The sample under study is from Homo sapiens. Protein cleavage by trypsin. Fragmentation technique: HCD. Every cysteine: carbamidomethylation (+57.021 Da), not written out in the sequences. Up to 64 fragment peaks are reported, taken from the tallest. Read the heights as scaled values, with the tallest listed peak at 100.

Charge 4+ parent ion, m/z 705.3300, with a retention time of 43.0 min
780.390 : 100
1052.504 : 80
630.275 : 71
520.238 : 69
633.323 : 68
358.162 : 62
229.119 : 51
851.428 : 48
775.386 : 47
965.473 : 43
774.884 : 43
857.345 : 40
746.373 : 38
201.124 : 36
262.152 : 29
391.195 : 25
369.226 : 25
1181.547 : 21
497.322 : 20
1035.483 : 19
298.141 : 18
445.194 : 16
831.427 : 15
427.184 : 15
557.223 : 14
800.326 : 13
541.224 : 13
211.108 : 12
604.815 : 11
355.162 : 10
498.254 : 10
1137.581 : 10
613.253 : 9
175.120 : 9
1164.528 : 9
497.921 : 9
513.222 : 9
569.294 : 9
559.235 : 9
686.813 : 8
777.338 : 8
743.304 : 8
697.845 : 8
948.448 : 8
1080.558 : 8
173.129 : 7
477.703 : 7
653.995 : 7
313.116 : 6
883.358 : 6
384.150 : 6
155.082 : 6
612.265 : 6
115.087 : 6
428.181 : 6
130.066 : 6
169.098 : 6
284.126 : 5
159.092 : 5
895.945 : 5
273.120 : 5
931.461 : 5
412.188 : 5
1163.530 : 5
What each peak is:
immonium W: 159.092
y(1): 175.120
y(3): 369.226
y(4): 497.322
y(14)+++: 497.921
y(14)+++ isotope: 498.254
y(10)++: 569.294
y(11)++: 604.815
y(13)++: 697.845
y(14)++: 746.373
y(15)++: 774.884
y(15)++ isotope: 775.386
y(16)++: 831.427
y(17)++: 895.945
y(18)++: 931.461
y(9): 1080.558
y(10): 1137.581
Plausible peptides:
1. [Carbamyl]-QGSDEWGGPAELGPGEAGPGWQDKPPR | 0.90
Modifications: carbamylation on the N-terminus | Elemental formula: C122H176N36O42 | Precursor error: +5.9 ppm | Bond coverage: 12 of 26 | From protein: Protein Smaug homolog 2 (SAMD4B, Q5PRF9) | Protein's organism: Homo sapiens